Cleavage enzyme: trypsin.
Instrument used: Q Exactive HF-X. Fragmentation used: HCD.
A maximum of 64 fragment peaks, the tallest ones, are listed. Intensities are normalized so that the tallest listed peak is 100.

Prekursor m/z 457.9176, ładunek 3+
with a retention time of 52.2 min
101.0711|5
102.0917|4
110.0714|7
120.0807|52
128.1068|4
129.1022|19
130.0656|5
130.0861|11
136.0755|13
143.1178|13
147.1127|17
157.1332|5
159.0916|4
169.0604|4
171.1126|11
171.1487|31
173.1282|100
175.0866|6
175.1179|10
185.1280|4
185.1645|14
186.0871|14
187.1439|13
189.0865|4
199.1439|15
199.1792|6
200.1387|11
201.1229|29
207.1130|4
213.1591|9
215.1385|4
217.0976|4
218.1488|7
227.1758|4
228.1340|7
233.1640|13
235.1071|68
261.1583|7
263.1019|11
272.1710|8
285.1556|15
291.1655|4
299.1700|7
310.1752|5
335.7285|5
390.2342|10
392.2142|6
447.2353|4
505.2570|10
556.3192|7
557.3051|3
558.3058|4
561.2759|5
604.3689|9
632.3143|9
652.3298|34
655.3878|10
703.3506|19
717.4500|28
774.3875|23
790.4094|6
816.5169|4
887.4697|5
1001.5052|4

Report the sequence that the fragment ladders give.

Precursor m/z 457.9176 at 3+ works out to 1370.731 Da neutral mass.

y series, C-terminal end first, starting from the mass of water plus a proton (19.018):
y1 147.1127: +128.0949 = K
y2 310.1752: +163.0625 = Y
y3 447.2353: +137.0601 = H
y4 561.2759: +114.0406 = N
y5 632.3143: +71.0384 = A
y6 703.3506: +71.0363 = A
y7 774.3875: +71.0369 = A
y8 887.4697: +113.0822 = L/I
y9 1001.5052: +114.0355 = N
Last y ion to whole peptide (MH+): 370.23 = a gap (residues unknown)

Partial sequence: <370.23>NLAAANHYK. L = Leu or Ile.

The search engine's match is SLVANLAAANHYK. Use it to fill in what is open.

370.23 Da is SLVA, whose residues add up to 370.222.
Peptide mass: 1370.731 Da (calculated).

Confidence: 99%
Peak annotations: 110.07 -> immonium H, 129.10 -> y1-H2O, 130.09 -> y1-NH3, 136.08 -> immonium Y, 147.11 -> y1, 173.13 -> a2, 201.12 -> b2, 285.16 -> int VAN, 299.17 -> int ANL, 310.18 -> y2, 447.24 -> y3, 561.28 -> y4, 632.31 -> y5, 703.35 -> y6, 774.39 -> y7, 887.47 -> y8, 1001.51 -> y9